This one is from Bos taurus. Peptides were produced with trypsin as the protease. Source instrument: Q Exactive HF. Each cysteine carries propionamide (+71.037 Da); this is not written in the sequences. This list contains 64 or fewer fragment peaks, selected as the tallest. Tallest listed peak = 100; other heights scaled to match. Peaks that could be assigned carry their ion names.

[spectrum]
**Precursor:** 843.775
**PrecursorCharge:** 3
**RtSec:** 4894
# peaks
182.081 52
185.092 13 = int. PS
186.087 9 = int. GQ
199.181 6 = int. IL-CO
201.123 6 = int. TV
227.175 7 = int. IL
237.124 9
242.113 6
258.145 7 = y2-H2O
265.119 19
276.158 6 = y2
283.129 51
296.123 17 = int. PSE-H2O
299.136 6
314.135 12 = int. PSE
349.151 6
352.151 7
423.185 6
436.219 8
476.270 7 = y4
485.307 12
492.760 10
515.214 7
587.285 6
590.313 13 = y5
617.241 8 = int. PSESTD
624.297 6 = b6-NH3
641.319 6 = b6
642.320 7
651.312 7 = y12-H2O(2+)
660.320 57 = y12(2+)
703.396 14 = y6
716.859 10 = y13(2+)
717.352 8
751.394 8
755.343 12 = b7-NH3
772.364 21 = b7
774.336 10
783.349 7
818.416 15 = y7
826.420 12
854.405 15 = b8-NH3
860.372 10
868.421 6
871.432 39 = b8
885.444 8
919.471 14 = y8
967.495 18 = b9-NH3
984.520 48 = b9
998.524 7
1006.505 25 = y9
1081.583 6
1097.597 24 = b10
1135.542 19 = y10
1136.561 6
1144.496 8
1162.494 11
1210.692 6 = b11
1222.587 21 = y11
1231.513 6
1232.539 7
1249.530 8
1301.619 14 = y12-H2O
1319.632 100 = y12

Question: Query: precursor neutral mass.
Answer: That works out to 2528.303 Da: (m/z − 1.00728) × 3.

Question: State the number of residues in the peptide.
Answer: 23 amino acid residues.

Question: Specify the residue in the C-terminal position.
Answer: Residue: lysine (K).

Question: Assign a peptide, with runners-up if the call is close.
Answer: {"VGQELNMVILLPSESTDLNTVEK": 0.99}

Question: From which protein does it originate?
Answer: Serpin B6 (SERPINB6, O02739), residues 225 to 247.